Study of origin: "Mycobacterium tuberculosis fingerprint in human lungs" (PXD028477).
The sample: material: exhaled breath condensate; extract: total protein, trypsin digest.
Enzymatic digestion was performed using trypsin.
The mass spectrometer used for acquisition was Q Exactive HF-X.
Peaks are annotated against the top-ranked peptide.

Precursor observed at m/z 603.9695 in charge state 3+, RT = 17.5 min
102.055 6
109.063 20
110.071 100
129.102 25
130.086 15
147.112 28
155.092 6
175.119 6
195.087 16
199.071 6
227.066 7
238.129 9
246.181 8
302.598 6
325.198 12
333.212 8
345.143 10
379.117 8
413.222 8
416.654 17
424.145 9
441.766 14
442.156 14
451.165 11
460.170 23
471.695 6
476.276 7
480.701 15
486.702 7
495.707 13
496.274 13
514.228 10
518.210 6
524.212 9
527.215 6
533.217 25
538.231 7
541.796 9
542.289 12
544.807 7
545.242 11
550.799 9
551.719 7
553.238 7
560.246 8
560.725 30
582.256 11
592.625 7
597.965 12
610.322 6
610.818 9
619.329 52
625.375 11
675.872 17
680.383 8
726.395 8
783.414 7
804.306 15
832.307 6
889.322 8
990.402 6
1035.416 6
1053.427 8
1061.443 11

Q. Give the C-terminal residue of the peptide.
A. That is arginine (R).

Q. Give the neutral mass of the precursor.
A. Taking the proton mass 1.00728 off the m/z and then multiplying by 3 gives 1808.887 Da.

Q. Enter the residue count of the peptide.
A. 14 residues long.

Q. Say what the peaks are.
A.
175.119 y1
625.375 y5
441.766 y7++
550.799 y8++
619.329 y9++
675.872 y10++
726.395 y11++
783.414 y12++
460.170 b4
541.796 y8-H2O++
542.289 y8-NH3++
610.322 y9-H2O++
610.818 y9-NH3++
227.066 b2-H2O
442.156 b4-H2O
102.055 a1
597.965 precursor-H2O+++
110.071 imm H

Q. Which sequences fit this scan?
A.
1. EDNTIHW(+31.99)TRPQKPR, 0.90

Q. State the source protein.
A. Alpha-2-macroglobulin (A2M, Q7SIH1, Bos taurus), residues 1214 to 1227.

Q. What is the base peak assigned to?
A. You are looking at imm H at m/z 110.071, which corresponds to the immonium ion of histidine.